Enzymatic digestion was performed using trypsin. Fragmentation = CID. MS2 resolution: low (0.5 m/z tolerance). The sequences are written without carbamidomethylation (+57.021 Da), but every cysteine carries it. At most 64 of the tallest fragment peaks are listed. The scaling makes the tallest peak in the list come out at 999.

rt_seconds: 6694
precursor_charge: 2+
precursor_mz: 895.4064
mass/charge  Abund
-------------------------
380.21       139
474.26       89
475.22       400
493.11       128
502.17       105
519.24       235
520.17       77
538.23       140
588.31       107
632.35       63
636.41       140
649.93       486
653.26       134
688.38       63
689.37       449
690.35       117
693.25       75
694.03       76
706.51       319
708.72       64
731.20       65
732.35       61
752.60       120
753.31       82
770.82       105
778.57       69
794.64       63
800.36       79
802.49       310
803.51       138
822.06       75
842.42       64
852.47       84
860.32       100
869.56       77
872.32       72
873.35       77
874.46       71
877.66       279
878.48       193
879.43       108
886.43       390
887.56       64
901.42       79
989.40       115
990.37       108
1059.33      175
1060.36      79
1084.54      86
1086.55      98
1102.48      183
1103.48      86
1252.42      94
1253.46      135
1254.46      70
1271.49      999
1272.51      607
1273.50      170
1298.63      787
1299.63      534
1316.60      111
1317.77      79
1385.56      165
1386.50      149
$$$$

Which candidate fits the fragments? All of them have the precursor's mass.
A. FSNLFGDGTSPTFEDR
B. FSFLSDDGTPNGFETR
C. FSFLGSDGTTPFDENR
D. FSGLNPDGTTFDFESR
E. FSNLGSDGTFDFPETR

Final answer: D, FSGLNPDGTTFDFESR.

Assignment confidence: 99%
Fragment annotation: 502.17 = b5-NH3, 519.24 = b5, 538.23 = y4, 588.31 = a6, 636.41 = y11(2+), 653.26 = y5, 693.25 = y12(2+), 731.20 = b7, 778.57 = y14(2+), 800.36 = y6, 822.06 = y15(2+), 872.32 = b9-NH3, 886.43 = precursor-H2O(2+), 901.42 = y7, 1059.33 = y9, 1060.36 = y9 isotope, 1252.42 = b12, 1253.46 = y11-H2O, 1271.49 = y11, 1272.51 = y11 isotope, 1385.56 = y12, 1386.50 = y12 isotope